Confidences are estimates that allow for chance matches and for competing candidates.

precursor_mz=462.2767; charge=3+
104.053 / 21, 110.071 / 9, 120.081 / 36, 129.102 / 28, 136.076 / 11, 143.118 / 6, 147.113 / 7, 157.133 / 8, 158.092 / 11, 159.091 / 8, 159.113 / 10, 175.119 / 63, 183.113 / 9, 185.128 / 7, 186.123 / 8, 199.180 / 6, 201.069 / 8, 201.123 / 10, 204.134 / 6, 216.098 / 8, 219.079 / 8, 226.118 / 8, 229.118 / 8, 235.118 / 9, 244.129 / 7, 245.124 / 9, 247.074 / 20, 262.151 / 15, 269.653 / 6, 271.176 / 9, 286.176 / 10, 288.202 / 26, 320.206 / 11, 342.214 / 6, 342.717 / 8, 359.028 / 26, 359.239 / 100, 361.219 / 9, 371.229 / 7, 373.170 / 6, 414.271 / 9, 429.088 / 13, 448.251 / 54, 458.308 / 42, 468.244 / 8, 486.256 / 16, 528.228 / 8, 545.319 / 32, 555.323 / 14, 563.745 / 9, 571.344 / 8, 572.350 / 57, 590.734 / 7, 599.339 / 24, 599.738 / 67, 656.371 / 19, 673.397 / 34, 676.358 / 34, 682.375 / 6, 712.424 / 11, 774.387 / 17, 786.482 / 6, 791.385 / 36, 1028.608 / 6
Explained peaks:
| m/z | ion |
|---|---|
| 175.119 | y(1) |
| 288.202 | y(2) |
| 359.239 | y(3) |
| 458.308 | y(4) |
| 572.350 | y(5) |
| 673.397 | y(6) |
| 786.482 | y(7) |
| 1028.608 | y(9) |
| 229.118 | b(2) |
| 486.256 | b(4) |
| 599.339 | b(5) |
| 712.424 | b(6) |
| 158.092 | y(1)-NH3 |
| 271.176 | y(2)-NH3 |
| 342.214 | y(3)-NH3 |
| 555.323 | y(5)-NH3 |
| 656.371 | y(6)-NH3 |
| 468.244 | b(4)-H2O |
| 235.118 | b(4)-NH3²⁺ |
| 201.123 | a(2) |
| 571.344 | a(5) |
| 157.133 | AL-CO internal |
| 185.128 | AL internal |
| 216.098 | TN internal |
| 244.129 | DK internal |
| 371.229 | KEL internal |
| 373.170 | DKE internal |
Candidate: LDKELLTNVALR [confident, 99%]
Molecular formula: C61H109N17O19
Calculated mass: 1383.8086 Da
Precursor mass error: -0.2 ppm
Bond coverage: 10 of 11
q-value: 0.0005

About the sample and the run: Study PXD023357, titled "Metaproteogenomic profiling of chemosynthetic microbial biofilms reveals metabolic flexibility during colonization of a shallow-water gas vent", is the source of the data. Sample conditions: organism: microbial mat metagenome (Epsilon- and Gammaproteobacteria); material: filamentous microbial biofilm; setting: shallow-water marine gas vent, about 3 m depth; extract: total protein, Laemmli buffer and urea, in-gel trypsin digest; method: label-free nanoLC-MS/MS, C18, Q Exactive HF, data-dependent acquisition. Enzyme used for proteolysis: trypsin.